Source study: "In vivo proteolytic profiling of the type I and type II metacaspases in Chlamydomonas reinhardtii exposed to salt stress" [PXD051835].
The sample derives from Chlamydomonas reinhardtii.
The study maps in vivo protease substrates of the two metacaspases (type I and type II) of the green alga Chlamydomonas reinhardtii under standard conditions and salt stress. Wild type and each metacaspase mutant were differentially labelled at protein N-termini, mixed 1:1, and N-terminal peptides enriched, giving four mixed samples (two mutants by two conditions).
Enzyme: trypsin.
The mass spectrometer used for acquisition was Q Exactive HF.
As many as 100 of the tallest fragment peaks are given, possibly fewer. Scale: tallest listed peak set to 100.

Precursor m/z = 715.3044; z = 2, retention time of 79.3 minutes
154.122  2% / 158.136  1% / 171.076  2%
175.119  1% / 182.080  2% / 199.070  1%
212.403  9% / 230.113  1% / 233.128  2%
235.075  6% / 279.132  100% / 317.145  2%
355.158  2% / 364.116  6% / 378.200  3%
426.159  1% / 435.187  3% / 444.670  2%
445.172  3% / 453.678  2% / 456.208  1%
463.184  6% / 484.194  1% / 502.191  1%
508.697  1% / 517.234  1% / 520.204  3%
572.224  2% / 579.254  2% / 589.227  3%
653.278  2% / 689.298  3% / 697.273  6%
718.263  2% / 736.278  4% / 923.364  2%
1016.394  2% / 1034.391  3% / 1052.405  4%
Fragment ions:
182.080  y1
279.132  y2
378.200  y3
235.075  b2
364.116  b3
463.184  b4
520.204  b5
736.278  b7
1052.405  b10
171.076  b2-CH4SO
445.172  b4-H2O
456.208  b5-CH4SO
502.191  b5-H2O
589.227  b6-H2O
718.263  b7-H2O
435.187  a4
230.113  TQ internal
317.145  STQ internal
Top hit: M[Oxidation]SEVGSESTQVPY
Confidence in the match: very strong
Could also be: none
Mods: oxidation on M1 | Chemical formula: C59H92N14O25S | Calculated mass: 1428.6079 Da | Intensity explained: 76% | Measured neutral mass: 1428.594 Da | Peptide ends: one end was not made by the enzyme | Stretches of unproven order: M1-S2, S6-E7, S8-Q10